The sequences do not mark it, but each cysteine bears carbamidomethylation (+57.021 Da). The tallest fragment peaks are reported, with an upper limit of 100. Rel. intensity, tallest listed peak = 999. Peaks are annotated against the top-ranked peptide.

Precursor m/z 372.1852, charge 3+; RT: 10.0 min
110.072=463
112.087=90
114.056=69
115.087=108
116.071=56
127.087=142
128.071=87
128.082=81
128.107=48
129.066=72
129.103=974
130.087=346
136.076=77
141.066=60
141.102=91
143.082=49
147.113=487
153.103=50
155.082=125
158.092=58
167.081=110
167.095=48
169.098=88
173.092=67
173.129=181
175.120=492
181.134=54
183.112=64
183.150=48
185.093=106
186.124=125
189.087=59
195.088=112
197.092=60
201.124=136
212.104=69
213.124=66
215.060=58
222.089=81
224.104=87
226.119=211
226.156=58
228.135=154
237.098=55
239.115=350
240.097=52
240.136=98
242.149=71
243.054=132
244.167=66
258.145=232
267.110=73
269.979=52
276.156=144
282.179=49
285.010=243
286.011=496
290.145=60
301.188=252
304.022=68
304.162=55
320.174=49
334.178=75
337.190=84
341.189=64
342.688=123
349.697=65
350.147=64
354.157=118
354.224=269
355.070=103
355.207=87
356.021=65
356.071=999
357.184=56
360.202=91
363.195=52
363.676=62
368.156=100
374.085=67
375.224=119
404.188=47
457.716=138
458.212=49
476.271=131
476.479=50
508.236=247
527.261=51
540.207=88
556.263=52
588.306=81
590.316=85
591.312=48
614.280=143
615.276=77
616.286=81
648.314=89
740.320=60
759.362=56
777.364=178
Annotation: y(1) +K (147.113); y(2) +E (276.156); y(3) +V (375.224); y(4) +T (476.271); y(6) +GN[+0.9840] (648.314); y(7) +E (777.364); y(8)++ +H (457.716); y(9)++ +T (508.236); b(2) +VT (201.124); b(7) (740.320); y(1)-H2O (129.103); y(1)-NH3 (130.087); y(2)-H2O (258.145); y(7)-H2O (759.362); b(2)-H2O (183.112); b(3)-H2O (320.174); a(2) (173.129); internal-THE-H2O (350.147); internal-THE (368.156); H immonium (110.072)
Proposed sequence: VTHEGN[+0.9840]TVEK
ID confidence: 0.85
Alternative assignments: -
Elemental formula: C46H75N13O19
Calculated mass: 1113.5302 Da
Mass error: +3.2 ppm
Explained intensity: 33%
Bonds covered: 8 of 9
Observed mass: 1113.534 Da
Order not fixed by the main ion series: G5-N6

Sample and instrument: Species: Homo sapiens. Peptides were generated by digestion with trypsin. Precursors were fragmented using HCD; instrument: Q Exactive.